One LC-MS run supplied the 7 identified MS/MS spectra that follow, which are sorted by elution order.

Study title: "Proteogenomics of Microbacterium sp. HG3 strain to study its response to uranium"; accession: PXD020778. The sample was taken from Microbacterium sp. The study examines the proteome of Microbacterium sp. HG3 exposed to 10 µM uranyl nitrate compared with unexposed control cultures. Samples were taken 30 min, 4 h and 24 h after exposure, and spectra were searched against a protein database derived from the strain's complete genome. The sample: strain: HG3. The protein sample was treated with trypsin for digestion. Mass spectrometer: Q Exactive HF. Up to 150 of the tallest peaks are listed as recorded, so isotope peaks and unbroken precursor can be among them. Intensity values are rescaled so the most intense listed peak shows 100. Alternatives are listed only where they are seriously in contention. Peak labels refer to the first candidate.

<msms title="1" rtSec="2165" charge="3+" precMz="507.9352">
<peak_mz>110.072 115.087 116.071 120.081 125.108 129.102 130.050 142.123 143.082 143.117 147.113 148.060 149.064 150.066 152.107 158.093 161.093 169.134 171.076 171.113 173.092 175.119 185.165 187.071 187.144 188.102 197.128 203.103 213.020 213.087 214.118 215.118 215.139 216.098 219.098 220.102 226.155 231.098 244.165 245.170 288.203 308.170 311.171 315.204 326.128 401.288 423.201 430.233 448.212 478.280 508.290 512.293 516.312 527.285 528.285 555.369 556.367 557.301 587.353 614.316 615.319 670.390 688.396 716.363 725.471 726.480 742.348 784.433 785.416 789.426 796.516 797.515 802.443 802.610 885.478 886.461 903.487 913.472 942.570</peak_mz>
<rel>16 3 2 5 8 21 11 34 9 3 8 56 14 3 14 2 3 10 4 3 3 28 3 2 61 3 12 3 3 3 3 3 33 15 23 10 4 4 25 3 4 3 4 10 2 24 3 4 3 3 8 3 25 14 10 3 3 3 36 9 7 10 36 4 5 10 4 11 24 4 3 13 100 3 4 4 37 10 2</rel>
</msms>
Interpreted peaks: y1 147.113, y2 244.165, y3 315.204, y4 430.233, y5 527.285, y6 614.316, b2 171.113, b5 478.280, y1-H2O 129.102, y2-H2O 226.155, b8-H2O 789.426, a2 143.117, imm. H 110.072, y2 isotope 245.170, y5 isotope 528.285, y6 isotope 615.319
Top candidate: LGLHGLDTTSPDAPK
Estimated confidence: good
Not ruled out: none
Share of listed intensity explained: 15% | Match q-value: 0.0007
Likely co-fragmented peptide: LTNTADLIR (2+), giving y1 175.119, b2 215.139, y2 288.203, y3 401.288, y4 516.312, y5 587.353, y6 688.396, y7 802.443, y8 903.487

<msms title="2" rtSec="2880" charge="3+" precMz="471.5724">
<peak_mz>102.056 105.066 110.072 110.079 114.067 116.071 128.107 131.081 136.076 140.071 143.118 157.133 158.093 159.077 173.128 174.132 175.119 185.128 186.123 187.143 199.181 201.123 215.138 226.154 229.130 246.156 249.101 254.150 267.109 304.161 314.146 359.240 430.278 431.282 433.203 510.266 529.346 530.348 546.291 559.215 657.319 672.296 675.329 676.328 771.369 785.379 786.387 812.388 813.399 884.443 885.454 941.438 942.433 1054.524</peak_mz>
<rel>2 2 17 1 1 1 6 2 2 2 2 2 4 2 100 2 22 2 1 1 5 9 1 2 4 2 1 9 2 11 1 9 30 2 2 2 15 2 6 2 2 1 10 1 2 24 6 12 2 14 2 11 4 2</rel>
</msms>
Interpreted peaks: y1 175.119, y2 304.161, y3 433.203, y4 546.291, y5 675.329, y6 812.388, y7 941.438, y8 1054.524, b2 201.123, y1-NH3 158.093, y5-H2O 657.319, a2 173.128, internal GT-CO 131.081, internal GT 159.077, internal TI-CO 187.143, internal TI 215.138, internal EH 267.109, imm. E 102.056, imm. H 110.072, a2 isotope 174.132, y5 isotope 676.328, y7 isotope 942.433
Top candidate: SIGTIEHELEER
Estimated confidence: firm
Not ruled out: none
Share of listed intensity explained: 58% | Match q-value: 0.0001
Likely co-fragmented peptide: LLDRGDDVVALAR (3+), giving y2 246.156, y3 359.240, y4 430.278, y5 529.346, b7 785.379, b8 884.443

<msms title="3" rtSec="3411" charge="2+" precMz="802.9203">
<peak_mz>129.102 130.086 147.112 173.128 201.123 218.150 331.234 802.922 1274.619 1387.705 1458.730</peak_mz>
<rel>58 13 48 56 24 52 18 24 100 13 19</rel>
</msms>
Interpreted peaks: y1 147.112, y2 218.150, y3 331.234, b2 201.123, b12 1274.619, b13 1387.705, b14 1458.730, y1-H2O 129.102, y1-NH3 130.086, a2 173.128, prec(2+) 802.922
Top candidate: TVMSGRGDELLDLAK
Estimated confidence: good
Not ruled out: none
Share of listed intensity explained: 100% | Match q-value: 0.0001

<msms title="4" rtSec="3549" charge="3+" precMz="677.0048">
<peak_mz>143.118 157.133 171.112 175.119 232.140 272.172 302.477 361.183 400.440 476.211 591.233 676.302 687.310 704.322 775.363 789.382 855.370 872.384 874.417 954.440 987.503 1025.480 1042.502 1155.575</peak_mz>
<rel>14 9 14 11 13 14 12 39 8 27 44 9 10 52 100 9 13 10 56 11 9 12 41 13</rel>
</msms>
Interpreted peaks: y1 175.119, y2 232.140, y3 361.183, y4 476.211, y5 591.233, y6 704.322, y7 775.363, y8 874.417, y9 987.503, b8 872.384, b10 1042.502, b11 1155.575, b8-NH3 855.370, b9-NH3 954.440, b10-NH3 1025.480, internal AV-CO 143.118, internal AV 171.112
Top candidate: QYVDHTGAVAIVALDDEGR
Estimated confidence: firm
Not ruled out: none
Share of listed intensity explained: 87% | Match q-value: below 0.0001

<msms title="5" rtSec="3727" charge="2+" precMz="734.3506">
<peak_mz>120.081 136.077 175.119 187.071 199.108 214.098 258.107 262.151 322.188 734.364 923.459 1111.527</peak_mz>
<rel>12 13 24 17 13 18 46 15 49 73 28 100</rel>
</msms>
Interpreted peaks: y1 175.119, y2 322.188, y8 923.459, y10 1111.527, b2 187.071, b3 258.107, imm. F 120.081
Top candidate: ADAVGMNGTLTDFR
Estimated confidence: good
Not ruled out: none
Share of listed intensity explained: 68% | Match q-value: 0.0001

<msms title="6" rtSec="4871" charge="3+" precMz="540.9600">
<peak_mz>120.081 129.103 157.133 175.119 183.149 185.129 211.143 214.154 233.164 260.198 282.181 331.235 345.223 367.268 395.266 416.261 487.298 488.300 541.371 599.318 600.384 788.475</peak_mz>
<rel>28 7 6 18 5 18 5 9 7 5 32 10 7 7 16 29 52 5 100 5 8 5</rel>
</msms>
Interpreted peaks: y1 175.119, y3 345.223, y4 416.261, y5 487.298, y6 600.384, b5-H2O 599.318, a2 214.154, internal LA-CO 157.133, internal LA 185.129, imm. F 120.081, y5 isotope 488.300
Top candidate: QIFLDSESTLAAAVR
Estimated confidence: good
Not ruled out: none
Share of listed intensity explained: 48% | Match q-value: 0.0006

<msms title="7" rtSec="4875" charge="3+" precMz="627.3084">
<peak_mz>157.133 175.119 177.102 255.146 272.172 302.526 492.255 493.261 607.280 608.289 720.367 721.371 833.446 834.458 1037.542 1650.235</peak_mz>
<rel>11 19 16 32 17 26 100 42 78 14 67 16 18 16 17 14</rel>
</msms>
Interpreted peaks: y1 175.119, y2 272.172, y4 492.255, y5 607.280, y6 720.367, y7 833.446, y9 1037.542, y2-NH3 255.146, y4 isotope 493.261, y5 isotope 608.289, y6 isotope 721.371
Top candidate: LSQEDAAQGFLLDGYPR
Estimated confidence: good
Not ruled out: none
Share of listed intensity explained: 84% | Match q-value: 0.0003